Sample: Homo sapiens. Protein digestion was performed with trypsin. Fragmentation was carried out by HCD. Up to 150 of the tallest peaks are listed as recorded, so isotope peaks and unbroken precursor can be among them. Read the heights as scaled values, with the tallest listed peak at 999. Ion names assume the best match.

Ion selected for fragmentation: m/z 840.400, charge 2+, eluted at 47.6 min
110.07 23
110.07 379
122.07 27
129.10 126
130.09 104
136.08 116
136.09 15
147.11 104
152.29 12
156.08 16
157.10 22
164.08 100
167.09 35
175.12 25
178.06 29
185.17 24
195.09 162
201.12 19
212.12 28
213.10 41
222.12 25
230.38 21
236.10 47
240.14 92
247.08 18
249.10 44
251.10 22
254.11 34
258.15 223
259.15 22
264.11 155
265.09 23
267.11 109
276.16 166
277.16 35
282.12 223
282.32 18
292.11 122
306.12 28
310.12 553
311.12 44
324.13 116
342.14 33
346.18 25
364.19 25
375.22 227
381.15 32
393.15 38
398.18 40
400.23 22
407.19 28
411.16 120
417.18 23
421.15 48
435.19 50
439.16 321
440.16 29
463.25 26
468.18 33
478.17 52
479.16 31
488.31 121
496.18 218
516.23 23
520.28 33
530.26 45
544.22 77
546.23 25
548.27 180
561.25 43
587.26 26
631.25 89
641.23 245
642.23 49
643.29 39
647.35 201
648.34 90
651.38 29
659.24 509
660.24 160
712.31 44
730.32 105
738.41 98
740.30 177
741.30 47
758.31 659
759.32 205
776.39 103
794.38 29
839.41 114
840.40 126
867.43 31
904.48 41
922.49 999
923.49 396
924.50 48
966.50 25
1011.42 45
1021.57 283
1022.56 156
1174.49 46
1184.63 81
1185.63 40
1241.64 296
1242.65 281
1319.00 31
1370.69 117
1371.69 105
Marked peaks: {"147.11": "y1 +K", "276.16": "y2 +E", "375.22": "y3 +V", "488.31": "y4 +L", "651.38": "y5 +Y", "738.41": "y6 +S", "922.49": "y8 +PS", "1021.57": "y9 +V", "1184.63": "y10 +Y", "1241.64": "y11 +G", "1370.69": "y12 +E", "310.12": "b3 +N(deam)GH", "439.16": "b4 +E", "496.18": "b5 +G", "659.24": "b6 +Y", "758.31": "b7 +V", "129.10": "y1-H2O", "130.09": "y1-NH3", "258.15": "y2-H2O", "904.48": "y8-H2O", "292.11": "b3-H2O", "421.15": "b4-H2O", "478.17": "b5-H2O", "479.16": "b5-NH3", "641.23": "b6-H2O", "740.30": "b7-H2O", "1011.42": "b10-H2O", "1174.49": "b11-H2O", "282.12": "a3", "411.16": "a4", "468.18": "a5", "631.25": "a6", "730.32": "a7", "840.40": "precursor^2", "167.09": "int(GH-CO)", "195.09": "int(GH)", "249.10": "int(HE-H2O)", "251.10": "int(SY)", "267.11": "int(HE)", "277.16": "int(YL)", "306.12": "int(GHE-H2O)", "324.13": "int(GHE)", "381.15": "int(GHEG)", "435.19": "int(PSSY)", "463.25": "int(SYLV)", "548.27": "int(PSSYL)", "647.35": "int(PSSYLV)", "110.07": "immonium H", "136.08": "immonium Y", "259.15": "y2-H2O+i", "311.12": "b3+i", "440.16": "b4+i", "660.24": "b6+i", "741.30": "b7-H2O+i", "759.32": "b7+i", "923.49": "y8+i", "924.50": "y8+2i", "1022.56": "y9+i", "1185.63": "y10+i", "1242.65": "y11+i", "1371.69": "y12+i"}
Best hit: N(deam)GHEGYVPSSYLVEK
Confidence in the match: 99%
Modifications: deamidation on N1
Elemental formula: C75H110N18O26
Calculated mass: 1678.7839 Da
Cleavages seen: 11 of 14
Organism: Homo sapiens